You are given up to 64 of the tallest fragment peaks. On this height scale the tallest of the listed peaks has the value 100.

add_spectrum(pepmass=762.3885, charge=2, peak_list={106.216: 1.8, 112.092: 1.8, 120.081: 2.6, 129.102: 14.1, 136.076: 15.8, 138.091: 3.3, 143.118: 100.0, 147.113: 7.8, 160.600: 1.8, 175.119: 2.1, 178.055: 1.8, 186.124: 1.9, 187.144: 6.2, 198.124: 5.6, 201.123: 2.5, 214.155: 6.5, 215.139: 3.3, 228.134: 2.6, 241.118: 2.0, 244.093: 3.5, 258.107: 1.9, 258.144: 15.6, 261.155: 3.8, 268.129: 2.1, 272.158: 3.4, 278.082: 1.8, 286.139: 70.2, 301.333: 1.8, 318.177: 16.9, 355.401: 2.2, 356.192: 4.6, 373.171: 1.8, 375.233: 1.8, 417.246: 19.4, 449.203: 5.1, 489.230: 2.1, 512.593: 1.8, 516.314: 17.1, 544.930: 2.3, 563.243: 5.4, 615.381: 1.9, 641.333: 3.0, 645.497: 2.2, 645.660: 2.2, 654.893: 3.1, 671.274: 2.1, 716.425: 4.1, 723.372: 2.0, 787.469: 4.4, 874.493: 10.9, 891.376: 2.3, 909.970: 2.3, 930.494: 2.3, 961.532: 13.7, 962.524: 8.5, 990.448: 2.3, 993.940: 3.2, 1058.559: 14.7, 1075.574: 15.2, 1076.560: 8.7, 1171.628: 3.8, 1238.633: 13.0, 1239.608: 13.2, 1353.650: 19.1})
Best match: (+57.02)-LDYNSSATVVVGNK
Confidence: 0.45
Also possible: LD(+57.02)YNSSATVVVGNK (0.35); something unlisted (0.20)
The site of the modification is ambiguous.
Protein: Uncharacterized conserved protein, contains GH25 family domain (SAMN05444388_10521, A0A1M5NIJ6); Location: 120-133; Taxon: Flavobacterium johnsoniae; Neutral mass: 1522.762 Da
Explained peaks (top candidate): 129.10 y1-H2O, 136.08 imm(Y), 143.12 a1, 147.11 y1, 201.12 internal TV, 258.14 a2, 261.16 y2, 268.13 b2-H2O, 272.16 internal ATV, 286.14 b2, 318.18 y3, 417.25 y4, 449.20 b3, 516.31 y5, 563.24 b4, 615.38 y6, 716.43 y7, 787.47 y8, 874.49 y9, 891.38 b8-H2O, 961.53 y10, 990.45 b9-H2O, 1058.56 y11-NH3, 1075.57 y11, 1238.63 y12, 1353.65 y13

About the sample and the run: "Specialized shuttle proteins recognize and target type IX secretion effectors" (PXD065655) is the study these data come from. organism=Flavobacterium johnsoniae. Conditions of this sample: strain: CJ1827 (streptomycin-resistant derivative of ATCC 17061); material: cell lysate; medium: Casitone Yeast Extract (CYE); extract: anti-GFP co-immunoprecipitation after DSSO cross-linking. Digestion protease: trypsin. Measured on Q Exactive Plus. Processing: isotope clusters collapsed and converted to charge 1; other peaks left as measured.